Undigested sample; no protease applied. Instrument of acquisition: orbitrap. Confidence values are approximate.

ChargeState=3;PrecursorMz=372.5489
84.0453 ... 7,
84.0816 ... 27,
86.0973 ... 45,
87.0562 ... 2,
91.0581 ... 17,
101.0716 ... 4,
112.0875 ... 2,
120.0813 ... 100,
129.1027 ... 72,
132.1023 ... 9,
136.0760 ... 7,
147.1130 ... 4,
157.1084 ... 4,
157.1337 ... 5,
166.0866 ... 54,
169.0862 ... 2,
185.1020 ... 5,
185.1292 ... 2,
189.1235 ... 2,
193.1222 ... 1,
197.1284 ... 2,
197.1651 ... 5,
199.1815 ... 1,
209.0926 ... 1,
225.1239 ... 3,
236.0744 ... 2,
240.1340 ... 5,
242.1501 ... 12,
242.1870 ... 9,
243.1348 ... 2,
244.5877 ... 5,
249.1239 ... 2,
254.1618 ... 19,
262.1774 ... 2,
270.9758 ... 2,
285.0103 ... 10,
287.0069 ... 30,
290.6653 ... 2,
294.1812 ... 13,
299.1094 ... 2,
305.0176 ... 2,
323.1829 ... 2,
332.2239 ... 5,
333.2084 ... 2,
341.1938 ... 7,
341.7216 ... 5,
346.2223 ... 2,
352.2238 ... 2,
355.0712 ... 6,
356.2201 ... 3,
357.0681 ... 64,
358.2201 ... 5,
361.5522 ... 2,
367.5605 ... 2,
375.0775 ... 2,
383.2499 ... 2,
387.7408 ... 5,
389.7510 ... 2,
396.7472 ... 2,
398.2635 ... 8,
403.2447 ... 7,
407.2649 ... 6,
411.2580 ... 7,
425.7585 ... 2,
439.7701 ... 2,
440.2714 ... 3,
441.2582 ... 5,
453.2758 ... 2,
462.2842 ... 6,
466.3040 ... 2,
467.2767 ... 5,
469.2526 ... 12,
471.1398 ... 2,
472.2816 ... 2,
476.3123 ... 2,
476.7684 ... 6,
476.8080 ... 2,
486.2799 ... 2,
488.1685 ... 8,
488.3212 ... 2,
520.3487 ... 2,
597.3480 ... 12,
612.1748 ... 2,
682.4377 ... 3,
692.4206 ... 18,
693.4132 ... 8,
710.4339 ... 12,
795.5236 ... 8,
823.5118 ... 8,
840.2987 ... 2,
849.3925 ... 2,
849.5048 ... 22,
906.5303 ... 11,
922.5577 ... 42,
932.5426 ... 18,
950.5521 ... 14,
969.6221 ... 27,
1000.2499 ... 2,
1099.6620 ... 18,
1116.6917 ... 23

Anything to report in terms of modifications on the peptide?
No, there is none to report.

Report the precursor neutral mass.
1114.625 Da, which is the difference m/z − 1.00728 multiplied by 3.

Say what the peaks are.
imm L/I = 86.0973, imm R-NH3 = 112.0875, imm F = 120.0813, y1+ = 166.0866, y2-H2O+ = 249.1239, b2+ = 254.1618, b4++ = 262.1774, b6++ = 346.2223, b7-H2O++ = 387.7408, b7++ = 396.7472, b8+ = 849.5048, a9+ = 922.5577, b9-H2O+ = 932.5426, b9+ = 950.5521

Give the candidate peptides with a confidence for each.
RPRLPATGTF
Probability: 99%
Likely co-fragmented peptide: RPSQKLLKF (3+, m/z 372.90): y2+ = 294.1812, b3+ = 341.1938, y3+ = 407.2649, b4+ = 469.2526, y4+ = 520.3487, b5+ = 597.3480, b6+ = 710.4339, b7+ = 823.5118